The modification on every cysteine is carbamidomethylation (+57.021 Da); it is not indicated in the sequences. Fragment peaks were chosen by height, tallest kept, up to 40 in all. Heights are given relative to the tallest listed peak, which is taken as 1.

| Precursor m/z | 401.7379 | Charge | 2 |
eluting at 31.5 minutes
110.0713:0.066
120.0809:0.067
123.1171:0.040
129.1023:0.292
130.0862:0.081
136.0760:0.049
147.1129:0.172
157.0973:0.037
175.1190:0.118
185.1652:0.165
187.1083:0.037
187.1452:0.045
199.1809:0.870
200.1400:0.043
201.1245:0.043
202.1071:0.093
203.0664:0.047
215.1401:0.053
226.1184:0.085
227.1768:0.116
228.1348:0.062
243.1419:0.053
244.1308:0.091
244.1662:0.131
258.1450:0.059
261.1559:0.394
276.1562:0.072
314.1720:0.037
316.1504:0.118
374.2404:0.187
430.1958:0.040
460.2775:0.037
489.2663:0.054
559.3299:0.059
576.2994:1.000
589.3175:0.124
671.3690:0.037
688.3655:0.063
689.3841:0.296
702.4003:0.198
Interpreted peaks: {"y1 +K": 147.1129, "y2 +N": 261.1559, "y3 +L": 374.2404, "y4 +D": 489.2663, "y5 +S": 576.2994, "y6 +I": 689.3841, "b2 +II": 227.1768, "y1-H2O": 129.1023, "y1-NH3": 130.0862, "y2-NH3": 244.1308, "y6-H2O": 671.3690, "a2": 199.1809, "int(LN-CO)": 200.1400, "int(IS)": 201.1245, "int(SD)": 203.0664, "int(LN)": 228.1348, "int(ISD)": 316.1504, "int(SDLN)": 430.1958}
Peptide call: IISDLNK
Est. probability: 95%
Modifications: none; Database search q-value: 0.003; Measured neutral mass: 801.461 Da; Cleavage: one end was not made by the enzyme

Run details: The origin of the sample is Danio rerio. Tissue lysis in NP-40 buffer, reduction/alkylation, protein aggregation capture on magnetic beads, trypsin/LysC digestion, C18 desalting; nanoLC 50 cm C18, 195 min gradient, Orbitrap Exploris 480 DDA Top15 HCD. The sample: material: gut; genotype: wild type. The proteins underwent trypsin digestion. Setup: Orbitrap Exploris 480, HCD.